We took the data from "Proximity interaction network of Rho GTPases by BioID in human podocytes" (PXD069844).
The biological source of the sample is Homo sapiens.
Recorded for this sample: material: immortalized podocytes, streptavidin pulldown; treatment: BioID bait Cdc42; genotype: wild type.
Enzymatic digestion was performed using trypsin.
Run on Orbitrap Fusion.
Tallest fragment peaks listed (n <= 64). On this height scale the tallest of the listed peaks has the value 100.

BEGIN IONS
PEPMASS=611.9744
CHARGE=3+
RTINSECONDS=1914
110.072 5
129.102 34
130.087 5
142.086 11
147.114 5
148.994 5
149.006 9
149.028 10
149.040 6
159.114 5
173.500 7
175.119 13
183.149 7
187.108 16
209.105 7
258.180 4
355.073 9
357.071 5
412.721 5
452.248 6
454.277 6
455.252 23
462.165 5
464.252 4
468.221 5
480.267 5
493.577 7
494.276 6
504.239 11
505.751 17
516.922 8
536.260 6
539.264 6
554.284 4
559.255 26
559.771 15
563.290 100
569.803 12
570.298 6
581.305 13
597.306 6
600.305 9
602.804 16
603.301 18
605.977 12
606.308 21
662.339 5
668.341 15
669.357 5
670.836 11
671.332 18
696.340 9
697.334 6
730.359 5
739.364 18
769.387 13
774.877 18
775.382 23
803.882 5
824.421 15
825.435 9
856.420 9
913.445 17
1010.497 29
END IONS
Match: K(cm)VAHSDKPGSTSTASFR (fair)
Observed mass: 1832.901 Da
Assigned peaks: H immonium 110.07, a1 159.11, y1 175.12, internal-AH 209.11, a2 258.18, b7++ 412.72, b8-H2O++ 452.25, internal-HSDK 468.22, y4 480.27, b4 494.28, y10++ 505.75, y15+++ 516.92, b5-H2O 563.29, y11++ 569.80, b5 581.31, parent-H2O+++ 605.98, parent-NH3+++ 606.31, y6 668.34, y13++ 670.84, y13++ M+1 671.33, b6 696.34, y14-H2O++ 730.36, y14++ 739.36, y7 769.39, y15++ 774.88, y15++ M+1 775.38, b7 824.42, y8 856.42, y9 913.45, y10 1010.50